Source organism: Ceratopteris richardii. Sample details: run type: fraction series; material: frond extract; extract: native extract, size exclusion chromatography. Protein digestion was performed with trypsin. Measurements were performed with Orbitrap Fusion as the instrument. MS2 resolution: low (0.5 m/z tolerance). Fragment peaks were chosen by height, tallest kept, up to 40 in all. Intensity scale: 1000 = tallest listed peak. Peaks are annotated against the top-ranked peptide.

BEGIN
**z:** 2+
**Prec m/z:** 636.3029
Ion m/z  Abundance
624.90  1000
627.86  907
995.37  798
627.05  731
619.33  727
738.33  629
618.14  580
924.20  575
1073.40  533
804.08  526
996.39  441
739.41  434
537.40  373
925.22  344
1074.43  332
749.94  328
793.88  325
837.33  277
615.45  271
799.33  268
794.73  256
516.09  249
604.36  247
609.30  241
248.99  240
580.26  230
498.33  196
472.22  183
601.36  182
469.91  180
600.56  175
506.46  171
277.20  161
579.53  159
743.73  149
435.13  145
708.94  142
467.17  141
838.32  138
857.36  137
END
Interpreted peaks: {"248.99": "a2", "277.20": "b2", "435.13": "b4", "498.33": "y9++", "609.30": "y5", "627.05": "prec-H2O++", "738.33": "y6", "837.33": "y7", "838.32": "y7 isotope", "924.20": "y8", "925.22": "y8 isotope", "995.37": "y9", "996.39": "y9 isotope"}
Candidate sequences:
* LYASVEM[Oxidation]ESAR: 0.99
Precursor error: +3.8 ppm | Explained intensity: 35% | Cleavages seen: 5 of 10 | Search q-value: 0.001 | Protein's organism: Ceratopteris richardii